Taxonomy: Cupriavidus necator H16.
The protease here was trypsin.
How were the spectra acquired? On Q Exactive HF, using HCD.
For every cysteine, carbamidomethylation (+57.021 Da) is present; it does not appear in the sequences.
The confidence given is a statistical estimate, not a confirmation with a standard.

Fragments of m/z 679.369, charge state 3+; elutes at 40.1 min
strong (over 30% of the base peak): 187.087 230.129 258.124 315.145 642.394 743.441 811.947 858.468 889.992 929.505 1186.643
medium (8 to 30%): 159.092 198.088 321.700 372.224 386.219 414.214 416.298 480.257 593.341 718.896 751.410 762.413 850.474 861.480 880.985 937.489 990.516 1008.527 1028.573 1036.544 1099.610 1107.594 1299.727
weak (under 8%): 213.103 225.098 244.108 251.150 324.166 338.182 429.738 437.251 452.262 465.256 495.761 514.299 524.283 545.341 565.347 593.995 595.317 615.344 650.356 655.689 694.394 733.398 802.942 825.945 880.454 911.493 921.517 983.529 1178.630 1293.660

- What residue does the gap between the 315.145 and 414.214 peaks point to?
  Taking the difference yields 99.069, in agreement with valine (V), residue mass 99.068.

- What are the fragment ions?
  immonium W 159.092
SH internal 225.098
a2 230.129
WG internal 244.108
HL internal 251.150
b2 258.124
b3 315.145
y5++ 321.700
VSH internal 324.166
SHL internal 338.182
y6++ 372.224
a4 386.219
b4 414.214
y3 416.298
y7++ 429.738
VSHL internal 437.251
y8++ 465.256
b10-H2O++ 495.761
y4 545.341
y5 642.394
y18+++ 655.689
y13++ 718.896
y6 743.441
y14++ 762.413
y15-H2O++ 802.942
y15++ 811.947
y7 858.468
y16++ 861.480
y17-H2O++ 880.985
y17++ 889.992
y8-H2O 911.493
y8 929.505
b9 937.489
b10-H2O 990.516
b10 1008.527
y9 1028.573
y10 1099.610
b11 1107.594
b12 1178.630
y11 1186.643
b13 1293.660
y12 1299.727

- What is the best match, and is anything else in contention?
  AWGVVSHLSAVADTPELRK, probability 99%